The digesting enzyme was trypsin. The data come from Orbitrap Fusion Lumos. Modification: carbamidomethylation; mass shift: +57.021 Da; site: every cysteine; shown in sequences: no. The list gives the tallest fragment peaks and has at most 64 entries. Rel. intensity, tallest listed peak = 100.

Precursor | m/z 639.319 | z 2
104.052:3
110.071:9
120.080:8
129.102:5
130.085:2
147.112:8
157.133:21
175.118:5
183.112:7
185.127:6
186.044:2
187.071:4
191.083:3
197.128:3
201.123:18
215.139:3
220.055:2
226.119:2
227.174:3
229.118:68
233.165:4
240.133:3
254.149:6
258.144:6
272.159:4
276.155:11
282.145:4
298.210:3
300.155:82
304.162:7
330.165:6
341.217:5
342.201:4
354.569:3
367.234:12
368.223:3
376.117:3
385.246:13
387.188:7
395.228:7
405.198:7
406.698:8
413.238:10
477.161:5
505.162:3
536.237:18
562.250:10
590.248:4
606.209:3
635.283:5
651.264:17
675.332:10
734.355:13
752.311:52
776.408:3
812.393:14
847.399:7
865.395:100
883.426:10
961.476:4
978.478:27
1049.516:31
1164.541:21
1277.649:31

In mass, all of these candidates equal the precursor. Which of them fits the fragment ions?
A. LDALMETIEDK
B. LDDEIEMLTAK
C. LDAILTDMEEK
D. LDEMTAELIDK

C, sequence LDAILTDMEEK. Count of matched b and y ions: 9 for A, 4 for B, 13 for C and 6 for D.

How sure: 99%
Ion assignments:
- imm. M, 104.052
- y1-H2O, 129.102
- y1-NH3, 130.085
- y1, 147.112
- internal-AI-CO, 157.133
- internal-AI, 185.127
- internal-DA, 187.071
- internal-LT-H2O, 197.128
- a2, 201.123
- internal-LT, 215.139
- internal-IL, 227.174
- b2, 229.118
- y2-H2O, 258.144
- a3, 272.159
- y2, 276.155
- b3-H2O, 282.145
- internal-AIL, 298.210
- b3, 300.155
- internal-LTD, 330.165
- internal-DME, 376.117
- a4, 385.246
- y3-H2O, 387.188
- b4-H2O, 395.228
- y3, 405.198
- b4, 413.238
- internal-TDME, 477.161
- internal-DMEE, 505.162
- y4, 536.237
- y5, 651.264
- y6, 752.311
- y7, 865.395
- y8, 978.478
- y9, 1049.516
- y10, 1164.541